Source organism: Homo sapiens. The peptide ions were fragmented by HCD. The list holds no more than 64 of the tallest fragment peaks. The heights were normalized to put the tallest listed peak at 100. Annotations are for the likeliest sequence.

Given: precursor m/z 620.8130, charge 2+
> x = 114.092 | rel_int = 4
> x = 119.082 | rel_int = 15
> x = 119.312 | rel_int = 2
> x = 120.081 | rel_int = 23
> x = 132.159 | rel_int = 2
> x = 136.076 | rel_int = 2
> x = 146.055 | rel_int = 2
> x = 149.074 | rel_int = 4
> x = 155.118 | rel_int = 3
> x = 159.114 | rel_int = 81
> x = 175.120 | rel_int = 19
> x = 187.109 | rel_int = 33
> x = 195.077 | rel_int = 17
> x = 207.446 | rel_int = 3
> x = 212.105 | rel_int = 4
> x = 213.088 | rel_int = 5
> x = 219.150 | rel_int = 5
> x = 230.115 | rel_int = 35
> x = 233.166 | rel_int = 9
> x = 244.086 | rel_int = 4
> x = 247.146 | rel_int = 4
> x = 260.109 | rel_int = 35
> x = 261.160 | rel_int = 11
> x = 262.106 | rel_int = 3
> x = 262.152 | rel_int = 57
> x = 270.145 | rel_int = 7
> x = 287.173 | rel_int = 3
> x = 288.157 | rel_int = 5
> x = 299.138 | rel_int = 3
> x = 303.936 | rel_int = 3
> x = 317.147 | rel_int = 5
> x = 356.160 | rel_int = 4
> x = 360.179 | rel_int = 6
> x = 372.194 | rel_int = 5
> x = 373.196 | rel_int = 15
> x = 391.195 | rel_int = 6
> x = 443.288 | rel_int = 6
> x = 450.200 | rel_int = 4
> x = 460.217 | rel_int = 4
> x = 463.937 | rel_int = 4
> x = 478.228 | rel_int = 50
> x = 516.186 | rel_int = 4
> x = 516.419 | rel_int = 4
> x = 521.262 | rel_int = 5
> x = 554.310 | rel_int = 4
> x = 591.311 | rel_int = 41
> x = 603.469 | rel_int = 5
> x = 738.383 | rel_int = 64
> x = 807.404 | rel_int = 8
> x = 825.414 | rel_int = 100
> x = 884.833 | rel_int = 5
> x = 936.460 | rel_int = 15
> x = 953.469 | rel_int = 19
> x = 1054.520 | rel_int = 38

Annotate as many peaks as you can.
175.12 = y1 +R; 262.15 = y2 +S; 391.20 = y3 +E; 478.23 = y4 +S; 591.31 = y5 +L; 738.38 = y6 +F; 825.41 = y7 +S; 953.47 = y8 +Q; 1054.52 = y9 +T; 187.11 = b2 +SV; 288.16 = b3 +T; 460.22 = y4-H2O; 807.40 = y7-H2O; 270.15 = b3-H2O; 159.11 = a2; 212.11 = int. TQ-H2O; 230.12 = int. TQ; 233.17 = int. FL-CO; 261.16 = int. FL; 299.14 = int. TQS-H2O; 317.15 = int. TQS; 120.08 = Imm-F

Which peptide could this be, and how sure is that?
  SVTQSFLSESR, probability 0.99